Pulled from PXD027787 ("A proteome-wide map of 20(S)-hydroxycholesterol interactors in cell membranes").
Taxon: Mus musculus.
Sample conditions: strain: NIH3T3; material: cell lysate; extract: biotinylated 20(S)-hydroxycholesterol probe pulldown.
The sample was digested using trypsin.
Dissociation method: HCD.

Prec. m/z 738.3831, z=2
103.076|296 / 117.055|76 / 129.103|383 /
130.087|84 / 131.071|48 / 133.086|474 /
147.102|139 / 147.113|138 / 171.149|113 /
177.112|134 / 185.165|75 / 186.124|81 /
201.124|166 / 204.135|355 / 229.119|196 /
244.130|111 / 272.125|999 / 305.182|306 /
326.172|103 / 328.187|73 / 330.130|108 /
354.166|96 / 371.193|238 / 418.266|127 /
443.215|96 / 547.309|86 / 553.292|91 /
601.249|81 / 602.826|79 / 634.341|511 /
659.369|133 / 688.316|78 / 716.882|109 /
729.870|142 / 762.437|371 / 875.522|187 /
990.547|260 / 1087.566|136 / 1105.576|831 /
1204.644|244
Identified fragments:
147.113 → y1 +K
204.135 → y2 +G
305.182 → y3 +T
418.266 → y4 +L
547.309 → y5 +E
634.341 → y6 +S
762.437 → y7 +K
875.522 → y8 +L
990.547 → y9 +D
1105.576 → y10 +D
553.292 → y10(2+)
1204.644 → y11 +V
602.826 → y11(2+)
659.369 → y12(2+) +L
272.125 → b2 +(+43.01)-DL
371.193 → b3 +V
601.249 → b5 +DD
129.103 → y1-H2O
130.087 → y1-NH3
186.124 → y2-H2O
1087.566 → y10-H2O
244.130 → a2
729.870 → parent-NH3(2+)
201.124 → internal-DL-CO
229.119 → internal-DL
328.187 → internal-LVD
330.130 → internal-VDD
443.215 → internal-LVDD
Leading candidate: (+43.01)-DLVDDLKSELTGK, probability 0.85
Modified residues: carbamylation on the N-terminus
Molecular formula: C62H106N16O25
Intensity explained: 79%
Backbone bonds with an ion: 12 of 12
Taxon: Mus musculus
Neutral mass: 1474.752 Da
Residues whose order the peaks leave open: none